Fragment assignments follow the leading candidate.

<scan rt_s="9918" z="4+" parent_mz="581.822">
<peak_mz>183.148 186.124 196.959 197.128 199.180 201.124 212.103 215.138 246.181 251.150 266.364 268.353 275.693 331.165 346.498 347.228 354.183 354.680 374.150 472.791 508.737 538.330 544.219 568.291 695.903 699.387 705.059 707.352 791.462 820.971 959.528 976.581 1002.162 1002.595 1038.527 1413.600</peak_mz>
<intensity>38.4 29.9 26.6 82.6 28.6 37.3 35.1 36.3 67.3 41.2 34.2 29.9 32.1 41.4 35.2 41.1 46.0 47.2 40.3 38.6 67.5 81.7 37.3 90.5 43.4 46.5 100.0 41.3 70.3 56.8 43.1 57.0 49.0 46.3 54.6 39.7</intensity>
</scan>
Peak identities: [(246.181, "y2 +VK"), (791.462, "y7"), (976.581, "y9 +GK"), (538.330, "y10++ +V"), (695.903, "y13++ +SLD"), (820.971, "y15++ +HL"), (705.059, "y19+++"), (212.103, "b3 +GGP"), (707.352, "internal PPVFEH")]
Top candidate: GGPPVFEHLSLDVGKGEFLVVK (0.90)
Modified residues: none
Monoisotopic mass: 2323.2576 Da
Bond coverage: 7 of 21
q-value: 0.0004
Source protein: ABC transporter, ATP-binding protein (CT1092, Q8KDF8)
Position in protein: 17-38
Organism: Chlorobaculum tepidum
Observed mass: 2323.259 Da
Residues whose order the peaks leave open: G1-P3, P4-E7, H8-L9, S10-D12, G14-K15, G16-V20, V21-K22

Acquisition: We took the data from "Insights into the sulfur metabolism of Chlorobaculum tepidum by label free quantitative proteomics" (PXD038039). The origin of the sample is Chlorobaculum tepidum TLS. Lysis in S-TRAP buffer, TCEP/IAA, S-TRAP digestion, C18 desalting; nanoLC (C18, 45 min gradient for globules, 180 min for cells) on Orbitrap Fusion Lumos, DDA, HCD. Sample conditions: material: whole cell lysate; time: 40 hours post incubation. Protein digestion was performed with trypsin. Peptide fragmentation: HCD.